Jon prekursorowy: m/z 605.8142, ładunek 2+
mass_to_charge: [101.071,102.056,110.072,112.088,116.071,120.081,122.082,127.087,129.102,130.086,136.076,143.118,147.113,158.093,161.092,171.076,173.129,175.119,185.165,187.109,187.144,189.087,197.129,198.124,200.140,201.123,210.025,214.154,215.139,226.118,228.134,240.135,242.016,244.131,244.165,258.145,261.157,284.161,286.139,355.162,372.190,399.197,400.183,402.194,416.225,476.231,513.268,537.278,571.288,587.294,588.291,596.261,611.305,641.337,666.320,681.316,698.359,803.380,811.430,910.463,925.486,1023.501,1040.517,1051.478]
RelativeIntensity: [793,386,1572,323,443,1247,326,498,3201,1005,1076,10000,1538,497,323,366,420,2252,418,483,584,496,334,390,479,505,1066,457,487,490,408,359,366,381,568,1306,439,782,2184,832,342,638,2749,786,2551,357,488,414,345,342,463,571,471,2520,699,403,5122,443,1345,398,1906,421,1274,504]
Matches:
1. [+57.0215]-LDNLGPQPGSR - very likely
Modified residues: carbamidomethylation on the N-terminus
Elemental formula: C50H83N17O18
Theoretical neutral mass: 1209.6102 Da
Bonds covered: 7 of 10
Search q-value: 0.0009
Source protein: Large ribosomal subunit protein uL15c (RPL15, P25873)
Species: Arabidopsis thaliana
Peak assignments: {"101.071": "immonium Q", "112.088": "immonium R-17", "143.118": "a1", "158.093": "y1-17", "175.119": "y1", "198.124": "internal-PQ-28", "200.140": "internal-NL-28", "226.118": "internal-PQ", "228.134": "internal-NL", "258.145": "a2", "286.139": "b2", "372.190": "a3", "399.197": "y4-17", "400.183": "b3", "416.225": "y4", "513.268": "b4", "641.337": "y6", "698.359": "y7", "925.486": "y9", "1040.517": "y10"}

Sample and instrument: Taxon: Arabidopsis thaliana. Sample conditions: material: 7-day-old seedling lysate. Digestion was done with trypsin. The instrument in this experiment was Q Exactive HF-X.